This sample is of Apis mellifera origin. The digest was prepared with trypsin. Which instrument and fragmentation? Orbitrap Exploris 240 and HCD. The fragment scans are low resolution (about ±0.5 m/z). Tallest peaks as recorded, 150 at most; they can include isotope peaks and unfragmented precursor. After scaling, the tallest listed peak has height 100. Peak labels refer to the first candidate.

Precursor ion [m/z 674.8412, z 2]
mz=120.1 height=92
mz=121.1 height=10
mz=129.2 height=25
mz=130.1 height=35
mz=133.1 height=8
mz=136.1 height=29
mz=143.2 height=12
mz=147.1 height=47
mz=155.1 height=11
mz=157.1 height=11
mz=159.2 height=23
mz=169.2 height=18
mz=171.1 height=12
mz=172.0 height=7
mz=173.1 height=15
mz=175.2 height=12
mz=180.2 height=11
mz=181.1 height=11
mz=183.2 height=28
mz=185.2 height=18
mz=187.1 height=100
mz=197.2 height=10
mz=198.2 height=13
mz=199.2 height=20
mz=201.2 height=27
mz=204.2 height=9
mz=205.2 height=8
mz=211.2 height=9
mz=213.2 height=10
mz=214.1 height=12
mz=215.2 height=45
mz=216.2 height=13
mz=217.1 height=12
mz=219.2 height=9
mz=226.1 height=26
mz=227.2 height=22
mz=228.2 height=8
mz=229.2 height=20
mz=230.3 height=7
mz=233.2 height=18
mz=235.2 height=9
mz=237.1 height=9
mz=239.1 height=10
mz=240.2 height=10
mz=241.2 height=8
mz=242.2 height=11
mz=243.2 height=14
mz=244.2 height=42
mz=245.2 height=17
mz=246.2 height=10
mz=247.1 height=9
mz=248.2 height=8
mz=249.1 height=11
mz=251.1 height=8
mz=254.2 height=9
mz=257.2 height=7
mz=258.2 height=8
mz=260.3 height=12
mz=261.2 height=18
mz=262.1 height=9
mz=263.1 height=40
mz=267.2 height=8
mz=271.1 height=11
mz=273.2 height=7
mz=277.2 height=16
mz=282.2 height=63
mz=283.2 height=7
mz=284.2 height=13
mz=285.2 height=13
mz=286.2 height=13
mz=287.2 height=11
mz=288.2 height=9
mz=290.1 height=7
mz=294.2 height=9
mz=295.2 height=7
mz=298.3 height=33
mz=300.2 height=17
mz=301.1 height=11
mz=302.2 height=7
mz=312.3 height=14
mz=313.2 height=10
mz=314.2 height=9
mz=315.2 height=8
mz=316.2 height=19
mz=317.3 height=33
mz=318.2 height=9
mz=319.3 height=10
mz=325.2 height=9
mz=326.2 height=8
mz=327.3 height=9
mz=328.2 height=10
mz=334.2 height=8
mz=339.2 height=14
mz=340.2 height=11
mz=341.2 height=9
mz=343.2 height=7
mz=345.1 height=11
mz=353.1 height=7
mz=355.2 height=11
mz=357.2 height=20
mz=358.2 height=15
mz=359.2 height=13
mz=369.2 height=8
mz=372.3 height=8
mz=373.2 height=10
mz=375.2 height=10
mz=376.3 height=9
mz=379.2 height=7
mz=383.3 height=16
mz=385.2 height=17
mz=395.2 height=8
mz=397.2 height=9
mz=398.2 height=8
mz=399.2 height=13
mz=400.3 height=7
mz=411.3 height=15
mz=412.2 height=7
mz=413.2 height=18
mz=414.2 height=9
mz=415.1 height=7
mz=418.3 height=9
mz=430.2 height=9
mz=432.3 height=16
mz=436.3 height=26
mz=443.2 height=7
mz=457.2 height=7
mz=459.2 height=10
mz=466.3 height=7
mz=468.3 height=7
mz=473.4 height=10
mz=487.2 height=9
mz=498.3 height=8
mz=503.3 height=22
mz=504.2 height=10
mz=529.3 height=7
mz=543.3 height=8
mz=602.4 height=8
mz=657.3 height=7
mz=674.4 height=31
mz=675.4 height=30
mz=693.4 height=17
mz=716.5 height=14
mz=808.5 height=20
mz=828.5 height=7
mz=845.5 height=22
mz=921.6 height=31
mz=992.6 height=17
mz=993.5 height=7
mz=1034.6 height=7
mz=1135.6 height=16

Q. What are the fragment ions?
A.
120.1,immonium F
129.2,y1-H2O
130.1,y1-NH3
147.1,y1
226.1,b2-H2O
244.2,b2
260.3,y2
300.2,y3-NH3
317.3,y3
339.2,b3-H2O
357.2,b3
432.3,y4
487.2,b4-NH3
503.3,y5
602.4,y6
716.5,y7
845.5,y8
992.6,y9
993.5,y9 13C

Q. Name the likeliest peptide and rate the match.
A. QDLFENVADGLK, probability 99%

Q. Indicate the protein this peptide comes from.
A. EH domain-containing protein 3 (LOC413012, A0A7M7L949), residues 407 to 418.